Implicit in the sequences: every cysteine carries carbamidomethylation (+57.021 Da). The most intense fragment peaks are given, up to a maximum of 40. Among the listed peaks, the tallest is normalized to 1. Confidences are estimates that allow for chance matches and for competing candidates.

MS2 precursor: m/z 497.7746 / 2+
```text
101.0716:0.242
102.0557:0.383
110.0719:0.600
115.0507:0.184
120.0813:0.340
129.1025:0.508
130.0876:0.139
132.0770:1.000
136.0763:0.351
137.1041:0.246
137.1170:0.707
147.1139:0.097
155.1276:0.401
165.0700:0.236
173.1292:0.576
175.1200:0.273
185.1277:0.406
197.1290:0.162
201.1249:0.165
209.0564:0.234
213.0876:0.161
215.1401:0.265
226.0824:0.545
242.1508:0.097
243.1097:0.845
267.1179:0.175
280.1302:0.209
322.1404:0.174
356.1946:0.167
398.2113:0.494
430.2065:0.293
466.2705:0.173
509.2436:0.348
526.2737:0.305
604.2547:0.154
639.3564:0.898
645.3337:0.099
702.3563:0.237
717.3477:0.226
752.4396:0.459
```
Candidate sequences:
1. NQILQNEK[Label:13C(6)15N(2)] (confident)
Formula: C35[13C]6H71N11[15N]2O15 | Error: +1.2 ppm | Explained intensity: 43% | Backbone bonds with an ion: 5 of 7 | Observed mass: 993.535 Da | Stretches of unproven order: N1-Q2, N6-E7
Peaks accounted for: 639.36 y5; 243.11 b2; 137.12 y1-H2O; 226.08 b2-NH3; 398.21 y3; 752.44 y6; 155.13 y1; 102.06 immonium E; 509.24 y4-NH3; 526.27 y4; 101.07 immonium Q; 356.19 b3

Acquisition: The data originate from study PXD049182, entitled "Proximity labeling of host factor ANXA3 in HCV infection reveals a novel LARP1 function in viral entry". SILAC-labeled Huh7.5 cells, biotin labeling, streptavidin pull-down of mixed light/heavy lysates, SDS-PAGE and in-gel trypsin digestion; nanoAcquity C18 60 min gradient, Q Exactive DDA top15 HCD. Digested with trypsin. Precursors were fragmented using HCD; instrument: Q Exactive.